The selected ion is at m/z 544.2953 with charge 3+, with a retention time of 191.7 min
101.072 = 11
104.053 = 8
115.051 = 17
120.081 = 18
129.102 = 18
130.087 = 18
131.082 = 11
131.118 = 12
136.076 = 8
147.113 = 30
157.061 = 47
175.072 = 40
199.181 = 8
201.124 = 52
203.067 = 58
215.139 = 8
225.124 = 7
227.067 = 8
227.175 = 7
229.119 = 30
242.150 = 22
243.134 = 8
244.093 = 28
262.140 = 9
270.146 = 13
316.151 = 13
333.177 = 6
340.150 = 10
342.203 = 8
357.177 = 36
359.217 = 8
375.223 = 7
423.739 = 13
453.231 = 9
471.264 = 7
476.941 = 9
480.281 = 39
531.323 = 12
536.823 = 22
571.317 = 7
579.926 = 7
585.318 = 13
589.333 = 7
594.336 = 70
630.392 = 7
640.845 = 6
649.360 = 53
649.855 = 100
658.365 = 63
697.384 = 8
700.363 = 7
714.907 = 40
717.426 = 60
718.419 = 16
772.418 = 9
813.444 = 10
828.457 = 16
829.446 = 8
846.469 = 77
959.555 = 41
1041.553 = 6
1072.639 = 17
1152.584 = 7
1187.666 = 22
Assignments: 101.072 = Q immonium, 129.102 = y1-H2O, 130.087 = y1-NH3, 147.113 = y1, 175.072 = a2, 199.181 = internal LL-CO, 201.124 = internal DI-CO, 203.067 = b2, 215.139 = internal LE-CO, 225.124 = internal LE-H2O, 227.175 = internal LL, 229.119 = internal DI, 242.150 = internal IQ, 243.134 = internal LE, 244.093 = internal QD, 262.140 = y2, 316.151 = b3, 342.203 = internal DLL, 357.177 = internal DIQ, 359.217 = y6^2, 375.223 = y3, 423.739 = y7^2, 476.941 = y12^3, 480.281 = y8^2, 531.323 = y4, 536.823 = y9^2, 594.336 = y10^2, 630.392 = y5, 649.360 = y11-H2O^2, 649.855 = y11-NH3^2, 658.365 = y11^2, 714.907 = y12^2, 717.426 = y6, 772.418 = y13^2, 828.457 = y7-H2O, 829.446 = y7-NH3, 846.469 = y7, 959.555 = y8, 1072.639 = y9, 1187.666 = y10
Interpretation: SDIQDLLESVRLDK
Estimated confidence: very high, 99%
Competing matches: n/a
PTMs: none; Chemical formula: C69H119N19O26; Calculated monoisotopic mass: 1629.8574 Da; Precursor mass error: +4.1 ppm; Protein: Cytospin-A (SPECC1L, Q69YQ0); Location: 603-616; Species: Homo sapiens; Order taken from the database: none

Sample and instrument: The sample analysed here came from Homo sapiens. Conditions of this sample: material: colorectal tissue, microdissected cells (FFPE); clinical group: adenoma. Proteins were cut into peptides with trypsin. For these spectra the fragmentation method was HCD.